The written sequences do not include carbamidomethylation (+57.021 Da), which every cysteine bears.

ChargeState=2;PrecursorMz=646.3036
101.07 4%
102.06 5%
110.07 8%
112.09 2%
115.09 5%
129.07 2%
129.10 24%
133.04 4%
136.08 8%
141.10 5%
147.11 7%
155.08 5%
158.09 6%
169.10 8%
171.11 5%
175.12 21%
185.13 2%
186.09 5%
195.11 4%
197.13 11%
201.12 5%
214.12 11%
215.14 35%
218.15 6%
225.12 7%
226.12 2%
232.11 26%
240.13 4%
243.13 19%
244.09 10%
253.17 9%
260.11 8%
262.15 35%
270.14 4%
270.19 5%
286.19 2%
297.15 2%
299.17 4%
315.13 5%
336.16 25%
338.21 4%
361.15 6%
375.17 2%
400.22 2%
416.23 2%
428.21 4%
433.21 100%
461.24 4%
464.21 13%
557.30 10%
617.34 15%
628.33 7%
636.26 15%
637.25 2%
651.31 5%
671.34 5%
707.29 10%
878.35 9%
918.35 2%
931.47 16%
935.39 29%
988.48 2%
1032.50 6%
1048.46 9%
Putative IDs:
  ELLGGNAGDSDSR via the M+1 peak (90%)
Mods: none; Theoretical neutral mass: 1289.5848 Da; Matched intensity: 36%; Bond coverage: 8 of 12; Neutral mass: 1290.593 Da (M+1 peak); Stretches of unproven order: E1-L2, G5-N6, G8-D9, S10-D11
Peak identities:
- 102.06: a1
- 112.09: Imm-R-NH3
- 158.09: y1-NH3
- 175.12: y1
- 215.14: a2
- 225.12: b2-H2O
- 243.13: b2
- 244.09: internal-AGD
- 262.15: y2
- 338.21: b3-H2O
- 464.21: y4
- 636.26: y6
- 707.29: y7
- 878.35: y9
- 918.35: y10-NH3
- 935.39: y10
- 1048.46: y11
Another precursor seems to contribute: CVTPYNPSTPR, 2+, precursor 646.31. Ions: b2 260.11, b3 361.15, y5 557.30, y8 931.47, y9 1032.50

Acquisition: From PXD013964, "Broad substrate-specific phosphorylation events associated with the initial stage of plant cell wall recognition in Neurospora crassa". Sample origin: Neurospora crassa. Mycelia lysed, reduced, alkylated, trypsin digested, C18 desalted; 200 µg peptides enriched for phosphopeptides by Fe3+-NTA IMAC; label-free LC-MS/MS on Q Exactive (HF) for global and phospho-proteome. Conditions of this sample: strain: FGSC 2489; genotype: wild type; medium: Vogel's salts, pre-grown on 2% sucrose; treatment: D-galacturonic acid + L-rhamnose; dose: 1 mM each; time: 2 minute. The peptides result from digestion with trypsin.